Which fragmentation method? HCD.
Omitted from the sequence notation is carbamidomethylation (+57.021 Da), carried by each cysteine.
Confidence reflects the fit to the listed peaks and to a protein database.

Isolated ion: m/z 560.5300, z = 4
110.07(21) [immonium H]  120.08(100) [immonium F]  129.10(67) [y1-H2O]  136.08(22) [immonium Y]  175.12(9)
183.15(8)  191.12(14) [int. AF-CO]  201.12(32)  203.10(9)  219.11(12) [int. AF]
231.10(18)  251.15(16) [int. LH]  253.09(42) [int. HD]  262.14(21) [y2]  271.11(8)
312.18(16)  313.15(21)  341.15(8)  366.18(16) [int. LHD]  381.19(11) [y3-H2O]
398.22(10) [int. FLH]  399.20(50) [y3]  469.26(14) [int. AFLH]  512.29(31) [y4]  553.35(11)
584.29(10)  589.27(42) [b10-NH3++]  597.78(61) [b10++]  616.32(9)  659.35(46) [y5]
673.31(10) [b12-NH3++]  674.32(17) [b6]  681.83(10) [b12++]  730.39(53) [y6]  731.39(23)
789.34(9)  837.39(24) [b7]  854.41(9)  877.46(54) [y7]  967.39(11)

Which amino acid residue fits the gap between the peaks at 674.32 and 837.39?
The interval measures 163.07 and matches tyrosine (Y), residue mass 163.06.

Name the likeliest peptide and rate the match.
KVAMEDYKDNPAFAFLHDK 99%

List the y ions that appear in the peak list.
y2, y3, y4, y5, y6 and y7.

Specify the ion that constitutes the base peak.
Peak m/z 120.08 -> immonium F: the immonium ion of phenylalanine.